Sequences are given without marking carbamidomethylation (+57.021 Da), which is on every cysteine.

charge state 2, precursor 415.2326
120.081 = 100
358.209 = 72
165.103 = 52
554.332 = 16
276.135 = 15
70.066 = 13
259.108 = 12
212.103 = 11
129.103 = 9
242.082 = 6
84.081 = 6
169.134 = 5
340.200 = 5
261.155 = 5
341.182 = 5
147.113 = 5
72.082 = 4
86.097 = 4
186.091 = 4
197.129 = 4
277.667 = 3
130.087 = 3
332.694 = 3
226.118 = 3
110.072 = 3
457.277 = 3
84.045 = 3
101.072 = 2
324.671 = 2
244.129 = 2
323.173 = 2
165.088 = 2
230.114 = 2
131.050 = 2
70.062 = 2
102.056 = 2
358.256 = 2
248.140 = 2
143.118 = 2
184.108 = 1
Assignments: y1 +K (147.113), y2 +N (261.155), b3 +KQT (358.209), y1-H2O (129.103), y1-NH3 (130.087), y2-NH3 (244.129), b3-H2O (340.200), b3-NH3 (341.182), imm P (70.066), imm Q-NH3 (84.045), imm K-NH3 (84.081), imm Q (101.072)
Best candidate: KQTNPNK
Probability: 75%
Precursor neutral mass: 828.451 Da

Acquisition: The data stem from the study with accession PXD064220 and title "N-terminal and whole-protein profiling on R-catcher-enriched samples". Experimental condition: organism: Homo sapiens; material: cell line lysate, R-catcher-enriched proteins; treatment: R-catcher pull-down (N-terminal arginylation binder); extract: whole-protein tryptic digest, high-pH RPLC fractionated; fraction: high-pH fraction 08. The protease used was trypsin. Acquired on Q Exactive with HCD.